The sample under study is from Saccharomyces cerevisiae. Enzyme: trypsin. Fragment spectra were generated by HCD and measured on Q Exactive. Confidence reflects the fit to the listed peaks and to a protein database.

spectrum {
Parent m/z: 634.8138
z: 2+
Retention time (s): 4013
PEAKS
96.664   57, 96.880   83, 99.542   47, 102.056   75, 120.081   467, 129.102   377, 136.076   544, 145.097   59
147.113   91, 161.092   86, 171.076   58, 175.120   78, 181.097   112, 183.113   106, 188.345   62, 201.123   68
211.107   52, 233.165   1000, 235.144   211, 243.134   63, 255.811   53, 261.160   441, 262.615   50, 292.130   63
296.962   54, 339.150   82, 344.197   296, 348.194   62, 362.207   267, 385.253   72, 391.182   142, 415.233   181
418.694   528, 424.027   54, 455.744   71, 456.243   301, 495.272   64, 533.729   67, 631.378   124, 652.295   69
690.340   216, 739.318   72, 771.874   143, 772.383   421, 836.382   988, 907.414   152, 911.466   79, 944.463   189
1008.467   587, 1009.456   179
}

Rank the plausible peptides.
FITAPSGSVM(+15.99)DK
Est. probability: 99%

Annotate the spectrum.
120.081 = immonium F, 129.102 = y_1-H2O, 147.113 = y_1, 233.165 = a_2, 261.160 = b_2, 344.197 = b_3-H2O, 362.207 = b_3, 415.233 = b_4-H2O, 418.694 = y_8²⁺, 652.295 = y_6, 772.383 = y_8-CH4SO, 836.382 = y_8, 907.414 = y_9, 944.463 = y_10-CH4SO, 1008.467 = y_10

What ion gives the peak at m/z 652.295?
Identity of m/z 652.295: y_6 - the last 6 residues (GSVMDK), charge 1+.

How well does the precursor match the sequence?
Computed m/z 634.8132, giving +1.0 ppm error.